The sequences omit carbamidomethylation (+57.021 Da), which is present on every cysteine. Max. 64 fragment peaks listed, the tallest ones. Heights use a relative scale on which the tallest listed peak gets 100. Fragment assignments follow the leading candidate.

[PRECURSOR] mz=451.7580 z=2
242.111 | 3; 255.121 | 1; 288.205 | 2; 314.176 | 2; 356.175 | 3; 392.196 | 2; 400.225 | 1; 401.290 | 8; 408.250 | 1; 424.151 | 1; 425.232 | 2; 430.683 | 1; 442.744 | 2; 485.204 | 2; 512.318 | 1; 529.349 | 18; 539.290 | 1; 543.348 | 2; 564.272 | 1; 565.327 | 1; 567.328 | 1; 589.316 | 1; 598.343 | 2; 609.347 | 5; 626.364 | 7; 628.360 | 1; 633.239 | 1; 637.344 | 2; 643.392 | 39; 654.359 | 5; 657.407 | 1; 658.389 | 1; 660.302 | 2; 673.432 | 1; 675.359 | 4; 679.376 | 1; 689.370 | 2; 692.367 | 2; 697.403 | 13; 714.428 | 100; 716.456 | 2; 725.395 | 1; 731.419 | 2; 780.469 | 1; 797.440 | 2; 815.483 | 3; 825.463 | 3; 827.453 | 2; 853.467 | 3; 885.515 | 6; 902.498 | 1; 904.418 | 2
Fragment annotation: 288.21 is y2 | 401.29 is y3 | 529.35 is y4 | 643.39 is y5 | 714.43 is y6 | 815.48 is y7 | 512.32 is y4-NH3 | 626.36 is y5-NH3 | 697.40 is y6-NH3 | 485.20 is b5-NH3
Candidates, best first:
1. STANQLLR, probability 0.99
Mods: none | Molecular formula: C37H67N13O13 | Calculated mass: 901.4981 Da | Precursor mass error: +3.7 ppm | Explained intensity: 70% | Cleavages seen: 6 of 7 | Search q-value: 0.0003 | Observed mass: 901.501 Da | Order taken from the database: L7-R8

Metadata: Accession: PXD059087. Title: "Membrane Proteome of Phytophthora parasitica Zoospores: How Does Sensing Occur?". Derived from Phytophthora nicotianae. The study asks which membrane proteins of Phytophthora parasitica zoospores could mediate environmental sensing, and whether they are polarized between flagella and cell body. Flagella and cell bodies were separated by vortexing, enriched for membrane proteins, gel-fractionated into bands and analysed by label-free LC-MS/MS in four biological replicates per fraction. Experimental condition: material: zoospore flagella membrane fraction; time: zoospore stage; medium: V8 liquid medium, then 2% water agar for 7 days, zoospores released in water; extract: membrane-enriched (Mem-PER), SDS-PAGE gel band in-gel tryptic digest. The digest was prepared with trypsin. Data acquired on timsTOF Pro.